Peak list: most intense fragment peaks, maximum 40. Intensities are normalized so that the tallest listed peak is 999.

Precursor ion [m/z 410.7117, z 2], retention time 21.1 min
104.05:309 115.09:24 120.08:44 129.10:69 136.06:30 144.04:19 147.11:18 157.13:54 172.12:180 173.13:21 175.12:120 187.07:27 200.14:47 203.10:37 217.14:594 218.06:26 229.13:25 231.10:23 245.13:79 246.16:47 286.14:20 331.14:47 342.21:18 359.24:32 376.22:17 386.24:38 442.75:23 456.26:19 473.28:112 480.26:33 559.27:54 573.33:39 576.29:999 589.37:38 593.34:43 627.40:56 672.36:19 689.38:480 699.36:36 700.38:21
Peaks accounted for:
y(1)+	175.12
y(2)+	246.16
y(3)+	359.24
y(4)+	473.28
y(5)+	576.29
y(6)+	689.38
b(2)+	245.13
y(2)-NH3+	229.13
y(3)-NH3+	342.21
y(4)-NH3+	456.26
y(5)-NH3+	559.27
y(6)-NH3+	672.36
a(2)+	217.14
int CN	218.06
int LCN	331.14
Imm-M	104.05
Matches:
#1 MLCNLAR (confidence 99%)
Molecular formula: C33H61N11O9S2
Monoisotopic mass: 819.4095 Da
Matched intensity: 76%
Backbone bonds with an ion: 6 of 6
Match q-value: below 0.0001
Species: Akkermansia muciniphila
Neutral mass: 819.409 Da

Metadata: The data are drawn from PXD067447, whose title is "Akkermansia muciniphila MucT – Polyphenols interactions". The material is from Akkermansia muciniphila ATCC BAA-835. Sample conditions: strain: MucT (ATCC BAA-835); material: cells; medium: basal medium; treatment: vehicle control; time: 21 h. Digestion of the proteins employed trypsin. The measurements used Orbitrap Exploris 480 as the mass spectrometer and HCD for fragmentation.